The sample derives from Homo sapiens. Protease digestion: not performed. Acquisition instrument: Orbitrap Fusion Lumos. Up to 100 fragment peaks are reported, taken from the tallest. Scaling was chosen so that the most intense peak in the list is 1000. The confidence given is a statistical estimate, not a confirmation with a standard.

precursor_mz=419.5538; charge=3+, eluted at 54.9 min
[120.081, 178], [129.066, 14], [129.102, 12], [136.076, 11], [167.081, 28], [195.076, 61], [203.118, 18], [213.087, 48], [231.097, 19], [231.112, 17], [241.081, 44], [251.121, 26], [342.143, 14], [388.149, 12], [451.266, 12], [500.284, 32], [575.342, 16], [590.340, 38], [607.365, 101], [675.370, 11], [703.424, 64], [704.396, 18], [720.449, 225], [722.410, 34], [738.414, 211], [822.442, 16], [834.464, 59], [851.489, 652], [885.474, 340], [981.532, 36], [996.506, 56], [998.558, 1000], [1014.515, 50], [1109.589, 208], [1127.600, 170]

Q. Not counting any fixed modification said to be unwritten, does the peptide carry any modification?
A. Negative.

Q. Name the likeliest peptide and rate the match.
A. EEFMLRRYL
How sure: 0.99

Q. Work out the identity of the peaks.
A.
* 451.27 = y3
* 607.37 = y4
* 720.45 = y5
* 851.49 = y6
* 998.56 = y7
* 1127.60 = y8
* 590.34 = y4-NH3
* 703.42 = y5-NH3
* 834.46 = y6-NH3
* 981.53 = y7-NH3
* 1109.59 = y8-H2O
* 241.08 = b2-H2O
* 388.15 = b3-H2O
* 231.10 = a2
* 120.08 = Imm-F
* 136.08 = Imm-Y